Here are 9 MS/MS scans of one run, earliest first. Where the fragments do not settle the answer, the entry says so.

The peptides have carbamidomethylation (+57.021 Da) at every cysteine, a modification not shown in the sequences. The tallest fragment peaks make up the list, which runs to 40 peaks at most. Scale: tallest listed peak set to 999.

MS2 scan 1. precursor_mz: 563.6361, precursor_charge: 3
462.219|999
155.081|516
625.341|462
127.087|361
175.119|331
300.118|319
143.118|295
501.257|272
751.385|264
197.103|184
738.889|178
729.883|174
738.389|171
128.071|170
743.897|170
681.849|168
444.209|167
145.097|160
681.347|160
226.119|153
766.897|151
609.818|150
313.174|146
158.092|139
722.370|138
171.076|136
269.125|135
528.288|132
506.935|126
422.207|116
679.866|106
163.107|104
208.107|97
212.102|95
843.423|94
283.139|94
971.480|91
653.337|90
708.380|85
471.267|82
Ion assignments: 175.119 (y1 +R); 471.267 (y5); 528.288 (y6 +G); 625.341 (y7 +P); 313.174 (y7^2); 506.935 (y16^3); 609.818 (b13^2); 722.370 (b16^2 +PAG); 158.092 (y1-NH3); 751.385 (y16-NH3^2); 143.118 (a2); 226.119 (int(GAP)); 283.139 (int(GAPG))
Putative IDs: {"GLPGERGRP[Oxidation]GAPGPAGAR": "very low", "GLP[Oxidation]GERGRPGAPGPAGAR": "very low"}
The peaks do not settle the modification site.
Measured neutral mass: 1687.886 Da

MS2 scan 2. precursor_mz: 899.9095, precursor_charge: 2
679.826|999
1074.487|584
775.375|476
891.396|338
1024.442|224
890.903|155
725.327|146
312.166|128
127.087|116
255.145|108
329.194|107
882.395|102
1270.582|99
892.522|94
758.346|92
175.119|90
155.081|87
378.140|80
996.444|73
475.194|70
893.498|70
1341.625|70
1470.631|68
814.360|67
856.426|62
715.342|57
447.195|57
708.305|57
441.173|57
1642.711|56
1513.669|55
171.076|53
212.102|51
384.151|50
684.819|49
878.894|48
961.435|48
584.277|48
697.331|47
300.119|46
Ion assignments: no assignments
Putative IDs: unassigned
Measured neutral mass: 1797.804 Da

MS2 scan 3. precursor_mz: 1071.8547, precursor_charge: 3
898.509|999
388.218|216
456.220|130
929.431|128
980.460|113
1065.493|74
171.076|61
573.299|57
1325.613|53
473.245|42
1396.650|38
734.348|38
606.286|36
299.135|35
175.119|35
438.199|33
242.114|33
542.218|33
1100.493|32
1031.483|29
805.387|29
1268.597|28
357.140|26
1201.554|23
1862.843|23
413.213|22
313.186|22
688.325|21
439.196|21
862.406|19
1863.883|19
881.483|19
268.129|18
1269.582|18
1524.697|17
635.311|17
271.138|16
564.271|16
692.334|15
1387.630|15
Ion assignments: 175.119 (y1 +R); 438.199 (b5); 805.387 (b9); 862.406 (b10 +G)
Putative IDs: {"GEPGPGGRPGFPGTPGMQ[Deamidated]GPPGERGLPGEKGER": "low", "GEPGPGGRPGFPGTPGMQGPPGERGLPGEKGER at M+1": "very low"}
A deamidated peptide is hard to tell from a heavier isotope of the unmodified one.
Measured neutral mass: 3212.542 Da

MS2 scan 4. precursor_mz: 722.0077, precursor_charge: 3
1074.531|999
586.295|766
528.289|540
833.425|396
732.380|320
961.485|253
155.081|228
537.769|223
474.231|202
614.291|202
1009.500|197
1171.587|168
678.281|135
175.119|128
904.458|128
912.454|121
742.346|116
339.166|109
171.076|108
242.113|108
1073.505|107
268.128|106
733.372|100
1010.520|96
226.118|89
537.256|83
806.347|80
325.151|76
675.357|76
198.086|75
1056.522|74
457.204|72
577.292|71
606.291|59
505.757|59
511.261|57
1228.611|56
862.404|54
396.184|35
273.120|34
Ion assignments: 175.119 (y1 +R); 474.231 (y4 +P[Oxidation]GE); 806.347 (y7 +QGM[Oxidation]); 1073.505 (y10 +PGL); 537.256 (y10^2); 862.404 (b11); 457.204 (y4-NH3); 614.291 (y6-CH4SO); 742.346 (y7-CH4SO); 912.454 (y9-CH4SO); 1009.500 (y10-CH4SO)
Putative IDs: {"GAAGPP[Oxidation]GPP[Oxidation]GAAGTPGLQGM[Oxidation]P[Oxidation]GER": "very low"}
Measured neutral mass: 2163.001 Da

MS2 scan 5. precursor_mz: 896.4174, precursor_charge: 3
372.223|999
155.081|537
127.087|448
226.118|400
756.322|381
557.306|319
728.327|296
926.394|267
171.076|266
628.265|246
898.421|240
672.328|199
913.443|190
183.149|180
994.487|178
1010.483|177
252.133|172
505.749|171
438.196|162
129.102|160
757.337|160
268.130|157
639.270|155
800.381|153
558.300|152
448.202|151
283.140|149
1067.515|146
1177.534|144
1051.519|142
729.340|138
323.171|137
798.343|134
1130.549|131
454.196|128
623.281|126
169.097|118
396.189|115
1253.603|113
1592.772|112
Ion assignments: 372.223 (y4); 557.306 (y6 +GQ); 672.328 (y7 +D); 800.381 (y9 +GA); 913.443 (y10 +P[Oxidation]); 1010.483 (y11 +P); 505.749 (y11^2); 1067.515 (y12 +G); 756.322 (b8); 926.394 (b10 +P[Oxidation]G); 1177.534 (b13 +PPG); 129.102 (y1-H2O); 728.327 (a8); 226.118 (int(GPA)); 252.133 (int(GPP)); 268.130 (int(P[Oxidation]GP)); 283.140 (int(GQP)); 323.171 (int(PGPA)); 454.196 (int(PP[Oxidation]GAD)); 628.265 (int(P[Oxidation]GDRGE))
Putative IDs: {"GAP[Oxidation]GDRGEP[Oxidation]GPPGPAGFAGPP[Oxidation]GADGQPGAK": "low"}
Measured neutral mass: 2686.230 Da

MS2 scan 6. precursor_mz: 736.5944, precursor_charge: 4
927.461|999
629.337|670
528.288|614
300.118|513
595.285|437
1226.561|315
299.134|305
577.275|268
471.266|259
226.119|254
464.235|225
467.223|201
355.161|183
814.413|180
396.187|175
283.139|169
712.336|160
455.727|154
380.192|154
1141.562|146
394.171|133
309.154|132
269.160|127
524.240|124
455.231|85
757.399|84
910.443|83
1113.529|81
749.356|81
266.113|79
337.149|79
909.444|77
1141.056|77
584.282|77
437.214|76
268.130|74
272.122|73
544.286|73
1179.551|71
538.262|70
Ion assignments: 471.266 (y5); 528.288 (y6 +G); 629.337 (y7 +T); 757.399 (y8 +Q); 814.413 (y9 +G); 927.461 (y10 +P[Oxidation]); 464.235 (y10^2); 1113.529 (y12 +GE); 1226.561 (y13 +P[Oxidation]); 268.130 (b3 +GPP[Oxidation]); 396.187 (b5 +GA); 467.223 (b6 +A); 524.240 (b7 +G); 595.285 (b8 +A); 749.356 (b10 +PG); 909.444 (y10-H2O); 910.443 (y10-NH3); 455.231 (y10-H2O^2); 455.727 (y10-NH3^2); 577.275 (b8-H2O); 226.119 (int(PQ)); 283.139 (int(GPQ)); 299.134 (int(P[Oxidation]GQ)); 300.118 (int(GEP[Oxidation])); 355.161 (int(PAGE)); 380.192 (int(PGPQ)); 437.214 (int(PGPQG)); 584.282 (int(PGPQGF))
Putative IDs: {"GPP[Oxidation]GAAGAPGPQGFQGPAGEP[Oxidation]GEP[Oxidation]GQTGPAGAR": "very low"}
Measured neutral mass: 2942.348 Da

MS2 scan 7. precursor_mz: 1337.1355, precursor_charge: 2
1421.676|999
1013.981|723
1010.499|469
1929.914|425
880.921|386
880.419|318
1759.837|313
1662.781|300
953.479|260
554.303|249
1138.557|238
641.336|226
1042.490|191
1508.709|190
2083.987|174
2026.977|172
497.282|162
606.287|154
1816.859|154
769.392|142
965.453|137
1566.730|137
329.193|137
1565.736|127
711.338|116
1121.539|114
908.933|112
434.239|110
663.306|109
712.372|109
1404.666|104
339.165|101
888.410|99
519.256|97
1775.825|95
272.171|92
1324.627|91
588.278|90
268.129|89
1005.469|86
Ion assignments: no assignments
Putative IDs: no confident match
Measured neutral mass: 2672.256 Da

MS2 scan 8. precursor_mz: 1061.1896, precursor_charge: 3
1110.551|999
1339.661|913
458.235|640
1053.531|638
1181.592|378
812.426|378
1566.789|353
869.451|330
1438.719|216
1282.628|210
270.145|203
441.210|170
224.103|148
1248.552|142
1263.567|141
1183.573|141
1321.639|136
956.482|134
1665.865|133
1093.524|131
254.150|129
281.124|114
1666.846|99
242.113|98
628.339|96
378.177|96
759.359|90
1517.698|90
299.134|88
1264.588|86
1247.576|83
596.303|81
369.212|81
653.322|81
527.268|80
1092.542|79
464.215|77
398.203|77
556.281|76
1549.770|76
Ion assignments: 458.235 (y4); 628.339 (y6 +GL); 812.426 (y8 +PS); 869.451 (y9 +G); 956.482 (y10 +S); 1053.531 (y11 +P); 527.268 (y11^2); 1110.551 (y12 +G); 1181.592 (y13 +A); 1282.628 (y14 +T); 1339.661 (y15 +G); 1438.719 (y16 +V); 1566.789 (y18 +GA); 1665.865 (y19 +V); 242.113 (b3 +GPS); 299.134 (b4 +G); 1263.567 (b14); 441.210 (y4-NH3); 398.203 (y8-NH3^2); 1092.542 (y12-H2O); 1093.524 (y12-NH3); 1321.639 (y15-H2O); 1549.770 (y18-NH3); 224.103 (b3-H2O); 281.124 (b4-H2O); 378.177 (b5-H2O); 254.150 (int(PGV))
Putative IDs: {"GPSGPP[Oxidation]GPDGNKGEPGVVGAVGTAGPSGPSGLPGER": "very low", "GPSGPPGPDGNKGEP[Oxidation]GVVGAVGTAGPSGPSGLPGER": "very low"}
The peaks do not settle the modification site.
Measured neutral mass: 3180.547 Da

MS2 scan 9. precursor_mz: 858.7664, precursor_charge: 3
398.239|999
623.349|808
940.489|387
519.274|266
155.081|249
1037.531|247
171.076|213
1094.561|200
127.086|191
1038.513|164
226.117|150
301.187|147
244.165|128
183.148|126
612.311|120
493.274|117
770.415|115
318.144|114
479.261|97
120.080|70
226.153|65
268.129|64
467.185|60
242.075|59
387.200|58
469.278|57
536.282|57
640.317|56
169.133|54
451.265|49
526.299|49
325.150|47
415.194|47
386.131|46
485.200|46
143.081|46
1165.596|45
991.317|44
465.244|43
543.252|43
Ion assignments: 244.165 (y2 +PK); 940.489 (y8); 519.274 (y9^2 +P); 1094.561 (y10 +G); 612.311 (y11^2 +E); 226.153 (y2-H2O); 120.080 (Imm-F)
Putative IDs: {"MKMPTFSTP[Oxidation]GAKGEGPDVHMTLPK at M+1": "low", "M[Oxidation]KMPTFSTPGAKGEGPDVHMTLPK at M+1": "very low", "MKM[Oxidation]PTFSTPGAKGEGPDVHMTLPK at M+1": "very low"}
The peaks do not settle the modification site.
Measured neutral mass: 2573.277 Da (M+1 peak)

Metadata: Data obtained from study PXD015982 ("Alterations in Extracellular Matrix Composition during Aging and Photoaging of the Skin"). Species: Homo sapiens. The study examines how intrinsic aging and photoaging change the proteomic composition of the human dermal extracellular matrix. Skin from six donors in two groups (likely young and aged) was sampled at the hip, the inner arm (sun-protected) and the forearm (sun-exposed). Each sample was split into sequential cellular, soluble ECM and insoluble ECM fractions, which were analysed separately. Experimental condition: material: skin, forearm (sun-exposed); extract: insoluble ECM fraction (CNBr digest). Cleavage enzyme: trypsin. MS used: LTQ Orbitrap Velos.